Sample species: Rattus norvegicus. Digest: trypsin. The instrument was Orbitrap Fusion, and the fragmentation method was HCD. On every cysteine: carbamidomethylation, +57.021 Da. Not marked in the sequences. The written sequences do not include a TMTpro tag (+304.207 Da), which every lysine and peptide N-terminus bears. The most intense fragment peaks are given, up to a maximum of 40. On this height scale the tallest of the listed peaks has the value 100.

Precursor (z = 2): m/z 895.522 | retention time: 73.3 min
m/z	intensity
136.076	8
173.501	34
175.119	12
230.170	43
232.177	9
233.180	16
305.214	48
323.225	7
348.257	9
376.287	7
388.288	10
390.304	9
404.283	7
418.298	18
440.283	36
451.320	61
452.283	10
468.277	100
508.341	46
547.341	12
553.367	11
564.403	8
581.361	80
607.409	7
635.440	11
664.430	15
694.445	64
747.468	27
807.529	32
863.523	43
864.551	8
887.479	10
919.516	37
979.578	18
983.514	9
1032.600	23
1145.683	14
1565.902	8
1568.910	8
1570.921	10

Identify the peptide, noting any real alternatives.
YIIIGDM[Oxidation]GVGK
Conf.: firm, 99%
Alternatives: nothing close

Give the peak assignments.
imm(Y): 136.076
cleaved tag: 305.214
a1+: 440.283
y1+: 451.320
b1+: 468.277
y2+: 508.341
a2+: 553.367
b2+: 581.361
y3+: 607.409
y4+: 664.430
b3+: 694.445
y5-CH4SO+: 747.468
b4+: 807.529
precursor-CH4SO++: 863.523
b5+: 864.551
y7-CH4SO+: 919.516
b6+: 979.578
y7+: 983.514
y8-CH4SO+: 1032.600
y9-CH4SO+: 1145.683